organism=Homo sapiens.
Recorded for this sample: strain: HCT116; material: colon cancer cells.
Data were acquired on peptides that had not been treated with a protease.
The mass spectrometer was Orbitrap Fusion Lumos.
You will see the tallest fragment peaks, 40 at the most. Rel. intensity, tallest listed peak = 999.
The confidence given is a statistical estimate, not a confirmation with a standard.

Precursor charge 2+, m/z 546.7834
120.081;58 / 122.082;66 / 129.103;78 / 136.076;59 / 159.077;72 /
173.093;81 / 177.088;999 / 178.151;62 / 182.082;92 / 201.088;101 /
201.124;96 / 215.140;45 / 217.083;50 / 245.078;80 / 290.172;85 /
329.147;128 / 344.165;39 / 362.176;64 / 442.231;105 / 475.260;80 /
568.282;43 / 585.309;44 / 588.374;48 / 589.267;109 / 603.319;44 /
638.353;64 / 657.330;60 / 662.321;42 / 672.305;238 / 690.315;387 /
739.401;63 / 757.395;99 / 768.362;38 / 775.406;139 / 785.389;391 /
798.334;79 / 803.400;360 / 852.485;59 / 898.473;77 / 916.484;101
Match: AEQLM[Oxidation]TLISA (confidence 99%)
PTMs: oxidation on M5
Elemental formula: C46H81N11O17S
Calculated mass: 1091.5533 Da
Share of listed intensity explained: 78%
Backbone bonds with an ion: 7 of 9
Protein: Protein O-GlcNAcase (OGA, O60502)
Residues: 116-125
Organism: Homo sapiens
Precursor neutral mass: 1091.552 Da
Assigned peaks:
m/z 177.088: y2
m/z 785.389: b7-H2O
m/z 690.315: b6
m/z 803.400: b7
m/z 672.305: b6-H2O
m/z 775.406: a7
m/z 329.147: b3
m/z 589.267: b5
m/z 442.231: b4
m/z 916.484: b8
m/z 201.088: b2
m/z 201.124: int. IS
m/z 290.172: y3
m/z 173.093: a2
m/z 475.260: int. LM[Oxidation]TL
m/z 898.473: b8-H2O
m/z 159.077: y2-H2O
m/z 362.176: int. LM[Oxidation]T
m/z 739.401: b7-CH4SO
m/z 852.485: b8-CH4SO
m/z 215.140: int. TL
m/z 662.321: a6
m/z 344.165: int. LM[Oxidation]T-H2O